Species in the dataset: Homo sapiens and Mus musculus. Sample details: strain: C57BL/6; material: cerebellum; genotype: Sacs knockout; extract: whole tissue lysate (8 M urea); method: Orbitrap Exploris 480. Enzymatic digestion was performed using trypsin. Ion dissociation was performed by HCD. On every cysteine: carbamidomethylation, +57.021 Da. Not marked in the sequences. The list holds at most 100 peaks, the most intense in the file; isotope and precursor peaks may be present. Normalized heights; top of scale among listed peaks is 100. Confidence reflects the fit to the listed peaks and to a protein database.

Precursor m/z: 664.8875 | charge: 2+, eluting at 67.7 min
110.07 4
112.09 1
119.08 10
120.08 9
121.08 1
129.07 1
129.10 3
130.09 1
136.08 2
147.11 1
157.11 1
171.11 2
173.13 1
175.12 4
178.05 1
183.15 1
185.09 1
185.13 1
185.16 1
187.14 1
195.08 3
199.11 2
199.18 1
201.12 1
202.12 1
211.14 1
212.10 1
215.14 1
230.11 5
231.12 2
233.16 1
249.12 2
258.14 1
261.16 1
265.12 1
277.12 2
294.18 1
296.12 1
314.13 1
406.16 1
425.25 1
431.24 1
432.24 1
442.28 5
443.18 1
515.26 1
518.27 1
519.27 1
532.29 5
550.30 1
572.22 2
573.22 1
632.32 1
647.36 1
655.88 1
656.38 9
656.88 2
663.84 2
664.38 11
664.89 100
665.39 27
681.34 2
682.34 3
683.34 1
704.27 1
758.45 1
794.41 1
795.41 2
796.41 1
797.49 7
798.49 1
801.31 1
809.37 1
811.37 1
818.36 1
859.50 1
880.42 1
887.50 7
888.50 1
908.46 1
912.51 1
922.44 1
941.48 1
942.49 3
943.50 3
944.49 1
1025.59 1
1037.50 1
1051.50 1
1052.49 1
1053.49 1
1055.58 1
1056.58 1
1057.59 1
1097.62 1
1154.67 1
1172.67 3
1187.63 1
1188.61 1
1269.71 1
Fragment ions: 175.12 y1 +R; 442.28 y4 +PLG; 797.49 y7 +LLE; 912.51 y8 +D; 1025.59 y9 +L; 1172.67 y10 +F; 532.29 b4; 758.45 b6 +LL; 887.50 b7 +E; 1097.62 b9 +PL; 1154.67 b10 +G; 157.11 y1-18; 425.25 y4-17; 515.26 b4-17; 859.50 a7; 655.88 p-18^2; 656.38 p-17^2; 664.89 p^2; 112.09 R-17 immonium; 120.08 F immonium; 121.08 F immonium isotope; 656.88 p-17^2 isotope; 665.39 p^2 isotope; 798.49 y7 isotope; 888.50 b7 isotope
Best hit: RFLDLLEPLGR [99%]
Chemical formula: C61H101N17O16
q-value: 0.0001
Observed mass: 1327.760 Da
Residues the ladder does not order: P8-L9